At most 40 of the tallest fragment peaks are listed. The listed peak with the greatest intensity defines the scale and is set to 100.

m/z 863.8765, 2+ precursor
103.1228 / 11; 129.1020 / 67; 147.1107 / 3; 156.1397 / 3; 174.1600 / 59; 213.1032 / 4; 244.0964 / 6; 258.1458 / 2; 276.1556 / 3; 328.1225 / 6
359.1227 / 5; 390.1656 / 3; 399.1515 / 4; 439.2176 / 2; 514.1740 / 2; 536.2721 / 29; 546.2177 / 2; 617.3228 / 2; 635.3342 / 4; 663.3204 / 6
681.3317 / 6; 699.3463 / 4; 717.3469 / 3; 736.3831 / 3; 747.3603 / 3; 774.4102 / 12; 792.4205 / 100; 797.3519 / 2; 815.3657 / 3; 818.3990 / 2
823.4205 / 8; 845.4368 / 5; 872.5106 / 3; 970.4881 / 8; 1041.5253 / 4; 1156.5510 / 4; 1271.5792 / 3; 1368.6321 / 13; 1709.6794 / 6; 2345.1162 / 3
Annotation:
| m/z | ion |
|---|---|
| 147.1107 | y1+ |
| 276.1556 | y2+ |
| 439.2176 | y3+ |
| 536.2721 | y4+ |
| 635.3342 | y5+ |
| 736.3831 | y6+ |
| 823.4205 | y7+ |
| 970.4881 | y8+ |
| 1041.5253 | y9+ |
| 1156.5510 | y10+ |
| 1271.5792 | y11+ |
| 1368.6321 | y12+ |
| 359.1227 | b4+ |
| 129.1020 | y1-H2O+ |
| 258.1458 | y2-H2O+ |
| 797.3519 | y15-H2O++ |
| 390.1656 | PYE internal |
| 399.1515 | ADPD internal |
| 546.2177 | PDDAF internal |
Top hit: DGADPDDAFSTVPYEK (firm, 99%)
Molecular formula: C75H107N17O30 | Monoisotopic mass: 1725.7370 Da | Bonds covered: 12 of 15 | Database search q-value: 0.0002 | Neutral mass: 1725.738 Da | Stretches of unproven order: D1-D4

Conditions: Enzyme: trypsin.